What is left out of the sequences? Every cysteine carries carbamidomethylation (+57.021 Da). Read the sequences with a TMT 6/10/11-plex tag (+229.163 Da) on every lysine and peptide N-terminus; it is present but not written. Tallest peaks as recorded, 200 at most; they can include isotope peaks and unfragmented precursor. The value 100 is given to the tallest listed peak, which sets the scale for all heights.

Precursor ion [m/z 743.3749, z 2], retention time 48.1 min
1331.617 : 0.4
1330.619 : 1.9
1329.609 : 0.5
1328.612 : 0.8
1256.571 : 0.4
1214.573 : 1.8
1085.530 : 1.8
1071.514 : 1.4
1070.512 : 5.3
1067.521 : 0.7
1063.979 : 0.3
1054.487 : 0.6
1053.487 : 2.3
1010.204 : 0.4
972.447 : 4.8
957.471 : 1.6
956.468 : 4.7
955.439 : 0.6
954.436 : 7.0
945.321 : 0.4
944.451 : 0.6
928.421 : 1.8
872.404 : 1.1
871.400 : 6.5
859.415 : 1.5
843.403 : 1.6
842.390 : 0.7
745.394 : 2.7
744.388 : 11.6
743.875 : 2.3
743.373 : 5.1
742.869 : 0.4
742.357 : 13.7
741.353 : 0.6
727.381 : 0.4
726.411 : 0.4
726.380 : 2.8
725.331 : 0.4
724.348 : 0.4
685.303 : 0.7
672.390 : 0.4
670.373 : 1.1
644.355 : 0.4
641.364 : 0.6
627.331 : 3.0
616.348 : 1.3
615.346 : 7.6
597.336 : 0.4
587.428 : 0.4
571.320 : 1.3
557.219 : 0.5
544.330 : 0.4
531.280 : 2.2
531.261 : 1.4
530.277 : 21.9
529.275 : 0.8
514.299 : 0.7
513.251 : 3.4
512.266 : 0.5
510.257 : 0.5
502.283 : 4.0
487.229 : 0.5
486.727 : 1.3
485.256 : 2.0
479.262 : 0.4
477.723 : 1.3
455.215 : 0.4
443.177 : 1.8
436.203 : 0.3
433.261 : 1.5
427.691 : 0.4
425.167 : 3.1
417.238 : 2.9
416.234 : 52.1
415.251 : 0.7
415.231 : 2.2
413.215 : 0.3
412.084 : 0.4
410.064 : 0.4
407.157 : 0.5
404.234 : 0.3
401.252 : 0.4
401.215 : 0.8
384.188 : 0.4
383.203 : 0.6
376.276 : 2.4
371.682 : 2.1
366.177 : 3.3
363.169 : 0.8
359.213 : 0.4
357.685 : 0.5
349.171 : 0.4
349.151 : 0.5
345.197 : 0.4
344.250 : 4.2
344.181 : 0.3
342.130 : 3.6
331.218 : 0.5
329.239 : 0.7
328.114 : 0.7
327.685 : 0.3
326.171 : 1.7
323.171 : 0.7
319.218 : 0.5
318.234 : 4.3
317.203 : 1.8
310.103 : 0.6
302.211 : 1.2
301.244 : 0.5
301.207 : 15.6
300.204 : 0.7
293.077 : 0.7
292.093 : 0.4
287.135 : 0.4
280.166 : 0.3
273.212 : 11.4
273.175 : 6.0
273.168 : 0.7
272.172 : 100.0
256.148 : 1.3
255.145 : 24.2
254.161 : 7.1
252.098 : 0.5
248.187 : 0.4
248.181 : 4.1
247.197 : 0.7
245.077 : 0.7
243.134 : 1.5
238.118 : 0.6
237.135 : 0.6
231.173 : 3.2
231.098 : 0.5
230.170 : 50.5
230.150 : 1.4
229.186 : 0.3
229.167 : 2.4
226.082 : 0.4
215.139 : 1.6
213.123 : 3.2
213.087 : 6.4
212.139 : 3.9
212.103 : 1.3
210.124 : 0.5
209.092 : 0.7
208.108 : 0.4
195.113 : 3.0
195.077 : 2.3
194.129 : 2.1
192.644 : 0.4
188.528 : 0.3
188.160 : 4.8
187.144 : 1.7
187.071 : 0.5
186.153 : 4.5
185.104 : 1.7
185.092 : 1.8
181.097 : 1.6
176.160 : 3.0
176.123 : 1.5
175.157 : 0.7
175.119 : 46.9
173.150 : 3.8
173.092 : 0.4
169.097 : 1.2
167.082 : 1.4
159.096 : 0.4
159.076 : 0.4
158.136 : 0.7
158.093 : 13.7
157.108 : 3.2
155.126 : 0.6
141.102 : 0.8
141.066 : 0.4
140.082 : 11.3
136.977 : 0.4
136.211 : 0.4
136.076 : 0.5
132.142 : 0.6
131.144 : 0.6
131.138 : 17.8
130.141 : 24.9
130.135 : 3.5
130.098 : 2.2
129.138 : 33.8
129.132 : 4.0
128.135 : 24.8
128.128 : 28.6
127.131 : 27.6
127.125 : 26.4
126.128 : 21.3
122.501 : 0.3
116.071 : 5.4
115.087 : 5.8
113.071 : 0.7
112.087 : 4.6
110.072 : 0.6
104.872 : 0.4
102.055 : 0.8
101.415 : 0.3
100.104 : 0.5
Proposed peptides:
* ADNPDETLEPR - very high
Mods: only the fixed ones
Formula: C59[13C]4H101N16[15N]O24
Cleavages seen: 9 of 10
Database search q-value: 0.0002
Protein: 30S ribosomal protein S15 (EMIHUDRAFT_429394, R1DET5)
Protein positions: 87-97
Protein's organism: Emiliania huxleyi
Measured neutral mass: 1484.735 Da
Identified fragments: {"102.06": "imm. E", "112.09": "imm. R-NH3", "126.13": "reporter ion", "127.13": "reporter ion", "127.13": "reporter ion", "128.13": "reporter ion", "128.14": "reporter ion", "129.13": "reporter ion", "129.14": "reporter ion", "130.14": "reporter ion", "130.14": "reporter ion", "131.14": "reporter ion", "131.14": "reporter ion", "132.14": "reporter ion isotope", "157.11": "y1-H2O+", "158.09": "y1-NH3+", "159.10": "y1-NH3+ isotope", "175.12": "y1+", "176.12": "y1+ isotope", "185.09": "internal PD-CO", "187.14": "internal TL-CO", "212.10": "internal NP", "213.09": "internal PD", "215.14": "internal TL", "230.17": "intact tag", "231.10": "internal ET", "231.17": "intact tag isotope", "243.13": "internal LE", "245.08": "internal DE", "254.16": "y2-H2O+", "255.15": "y2-NH3+", "256.15": "y2-NH3+ isotope", "272.17": "y2+", "273.18": "y2+ isotope", "273.21": "a1+", "301.21": "b1+", "302.21": "b1+ isotope", "326.17": "internal ETL-H2O", "342.13": "internal PDE", "344.18": "internal ETL", "383.20": "y3-H2O+", "384.19": "y3-NH3+", "401.22": "y3+", "416.23": "b2+", "417.24": "b2+ isotope", "443.18": "internal PDET", "502.28": "a3+", "512.27": "b3-H2O+", "513.25": "b3-NH3+", "514.30": "y4+", "530.28": "b3+", "531.28": "b3+ isotope", "597.34": "y5-H2O+", "615.35": "y5+", "616.35": "y5+ isotope", "627.33": "b4+", "685.30": "internal PDETLE", "724.35": "b5-H2O+", "725.33": "b5-NH3+", "726.38": "y6-H2O+", "727.38": "y6-H2O+ isotope", "743.37": "prec++", "743.88": "prec++ isotope", "842.39": "y7-NH3+", "843.40": "a6+", "859.42": "y7+", "871.40": "b6+", "872.40": "b6+ isotope", "944.45": "a7+", "954.44": "b7-H2O+", "955.44": "b7-H2O+ isotope", "956.47": "y8+", "957.47": "y8+ isotope", "972.45": "b7+", "1053.49": "y9-NH3+", "1054.49": "y9-NH3+ isotope", "1067.52": "b8-H2O+", "1070.51": "y9+", "1071.51": "y9+ isotope", "1085.53": "b8+", "1214.57": "b9+"}

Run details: Sample source (organism): Emiliania huxleyi. Enzyme: trypsin. Note that the data were acquired on Q Exactive HF with HCD fragmentation.